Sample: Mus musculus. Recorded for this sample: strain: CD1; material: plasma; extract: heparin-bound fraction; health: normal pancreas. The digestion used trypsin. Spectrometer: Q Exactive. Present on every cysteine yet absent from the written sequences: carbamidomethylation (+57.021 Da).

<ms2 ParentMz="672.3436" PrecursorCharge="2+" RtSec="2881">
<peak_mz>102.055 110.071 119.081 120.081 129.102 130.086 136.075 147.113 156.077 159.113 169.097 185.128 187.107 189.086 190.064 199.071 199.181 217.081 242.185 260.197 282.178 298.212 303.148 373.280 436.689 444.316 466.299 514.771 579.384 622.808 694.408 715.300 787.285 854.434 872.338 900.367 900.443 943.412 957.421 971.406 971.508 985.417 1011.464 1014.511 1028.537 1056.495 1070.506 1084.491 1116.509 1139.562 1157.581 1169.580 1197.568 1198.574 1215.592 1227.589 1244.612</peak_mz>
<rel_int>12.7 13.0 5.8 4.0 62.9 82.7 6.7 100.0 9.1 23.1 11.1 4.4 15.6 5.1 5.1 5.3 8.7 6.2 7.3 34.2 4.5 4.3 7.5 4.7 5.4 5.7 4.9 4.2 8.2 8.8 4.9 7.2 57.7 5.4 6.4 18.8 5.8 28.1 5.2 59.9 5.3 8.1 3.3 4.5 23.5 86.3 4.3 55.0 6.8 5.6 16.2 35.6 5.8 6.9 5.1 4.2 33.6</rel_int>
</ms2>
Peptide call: VSEGNYDIALIK plus a sodium ion in place of a proton (+21.982 Da), site not determined (90%)
Fragment assignments: E immonium (102.055); y1-H2O (129.102); y1-NH3 (130.086); Y immonium (136.075); y1 (147.113); a2 (159.113); b2-H2O (169.097); int. IA (185.128); b2 (187.107); int. SE-CO (189.086); int. SE-H2O (199.071); int. SE (217.081); y2-H2O (242.185); y2 (260.197); int. IAL (298.212); y3 (373.280); y4 (444.316); y9++ (514.771); y11++ (622.808); y6 (694.408); b7 (787.285); b8 (900.367); a9 (943.412); b9 (971.406); y8 (971.508); y9 (1028.537); a10 (1056.495); b10 (1084.491); y10-H2O (1139.562); y10 (1157.581); a11 (1169.580); b11 (1197.568); b11 isotope (1198.574); y11-NH3 (1227.589); y11 (1244.612)